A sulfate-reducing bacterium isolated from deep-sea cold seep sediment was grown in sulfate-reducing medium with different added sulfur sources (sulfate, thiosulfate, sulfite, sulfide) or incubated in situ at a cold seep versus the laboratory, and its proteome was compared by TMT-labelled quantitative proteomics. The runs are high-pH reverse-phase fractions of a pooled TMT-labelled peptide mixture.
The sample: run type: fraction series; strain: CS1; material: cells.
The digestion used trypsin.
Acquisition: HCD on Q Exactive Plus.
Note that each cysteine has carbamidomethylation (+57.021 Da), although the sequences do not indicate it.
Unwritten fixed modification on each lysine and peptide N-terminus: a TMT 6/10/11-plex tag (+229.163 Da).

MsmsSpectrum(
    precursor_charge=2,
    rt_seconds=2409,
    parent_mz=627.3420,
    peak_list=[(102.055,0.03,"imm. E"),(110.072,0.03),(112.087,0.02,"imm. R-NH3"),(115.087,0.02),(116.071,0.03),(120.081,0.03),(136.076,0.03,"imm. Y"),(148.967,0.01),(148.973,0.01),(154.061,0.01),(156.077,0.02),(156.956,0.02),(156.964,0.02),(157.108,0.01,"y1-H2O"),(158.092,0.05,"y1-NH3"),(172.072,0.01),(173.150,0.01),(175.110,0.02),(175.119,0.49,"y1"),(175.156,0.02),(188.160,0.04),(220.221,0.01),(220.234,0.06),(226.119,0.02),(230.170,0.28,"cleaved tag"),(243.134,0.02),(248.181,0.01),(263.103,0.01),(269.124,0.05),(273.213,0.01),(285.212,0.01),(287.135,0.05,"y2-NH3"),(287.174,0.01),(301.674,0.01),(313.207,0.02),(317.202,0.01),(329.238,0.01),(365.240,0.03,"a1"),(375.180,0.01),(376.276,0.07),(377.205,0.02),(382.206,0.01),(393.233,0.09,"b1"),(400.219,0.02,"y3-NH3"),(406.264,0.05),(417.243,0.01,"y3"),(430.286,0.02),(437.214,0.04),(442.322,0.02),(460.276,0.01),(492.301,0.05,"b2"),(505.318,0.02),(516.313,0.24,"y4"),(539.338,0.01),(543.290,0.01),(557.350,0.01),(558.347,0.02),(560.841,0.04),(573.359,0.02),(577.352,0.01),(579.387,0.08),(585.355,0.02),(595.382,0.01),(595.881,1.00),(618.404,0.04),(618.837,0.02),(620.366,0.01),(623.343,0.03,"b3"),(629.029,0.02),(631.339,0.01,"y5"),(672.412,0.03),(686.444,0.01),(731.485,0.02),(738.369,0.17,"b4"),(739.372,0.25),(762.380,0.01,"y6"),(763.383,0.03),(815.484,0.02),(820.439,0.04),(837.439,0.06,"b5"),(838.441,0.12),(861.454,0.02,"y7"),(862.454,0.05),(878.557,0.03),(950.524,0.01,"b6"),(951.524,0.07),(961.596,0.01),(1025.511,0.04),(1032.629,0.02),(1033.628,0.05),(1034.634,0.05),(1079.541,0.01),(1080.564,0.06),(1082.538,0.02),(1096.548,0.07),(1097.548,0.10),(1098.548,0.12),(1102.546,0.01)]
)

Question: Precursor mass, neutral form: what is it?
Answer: 1252.669 Da, from (m/z − 1.00728) × 2.

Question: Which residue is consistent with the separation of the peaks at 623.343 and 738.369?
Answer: The gap equals 115.026 and corresponds to aspartate (D), which has a residue mass of 115.027.

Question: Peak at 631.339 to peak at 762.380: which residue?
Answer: Measured gap 131.041 versus residue mass 131.040: a match to methionine (M).

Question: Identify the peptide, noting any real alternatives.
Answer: YVMDVLER [0.99]

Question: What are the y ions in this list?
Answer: y1, y3, y4, y5, y6 and y7.

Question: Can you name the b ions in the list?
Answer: b1, b2, b3, b4, b5 and b6.

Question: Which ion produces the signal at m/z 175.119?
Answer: m/z 175.119 = y1; the last residue (R), charge 1+.